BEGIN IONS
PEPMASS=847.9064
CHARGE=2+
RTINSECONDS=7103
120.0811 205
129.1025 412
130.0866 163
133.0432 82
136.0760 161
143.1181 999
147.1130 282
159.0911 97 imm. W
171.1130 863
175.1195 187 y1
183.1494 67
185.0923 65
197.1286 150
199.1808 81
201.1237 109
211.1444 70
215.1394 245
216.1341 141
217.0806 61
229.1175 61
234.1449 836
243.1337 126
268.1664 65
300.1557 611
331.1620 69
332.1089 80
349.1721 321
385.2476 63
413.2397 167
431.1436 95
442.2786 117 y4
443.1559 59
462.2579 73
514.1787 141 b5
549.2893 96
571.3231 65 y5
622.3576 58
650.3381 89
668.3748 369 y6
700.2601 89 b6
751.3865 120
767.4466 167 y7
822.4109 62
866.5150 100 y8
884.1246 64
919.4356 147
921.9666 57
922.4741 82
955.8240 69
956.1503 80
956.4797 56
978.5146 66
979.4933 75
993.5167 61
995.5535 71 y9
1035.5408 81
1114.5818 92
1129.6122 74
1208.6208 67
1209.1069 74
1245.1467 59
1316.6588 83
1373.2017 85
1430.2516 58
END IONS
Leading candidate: [Gln->pyro-Glu]-QASEDWEVVPEPVAR
Confidence: good, 90%
Modifications: cyclisation to pyroglutamate on the N-terminus | Calculated monoisotopic mass: 1693.7948 Da | Precursor mass error: +2.1 ppm | Intensity explained: 14% | Bond coverage: 8 of 14 | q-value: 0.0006 | Species: Mus musculus | Residues the ladder does not order: Q1-D5, P12-A14

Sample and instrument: Source organism: Mus musculus. Proteins were cut into peptides with trypsin. Fragmentation used: HCD.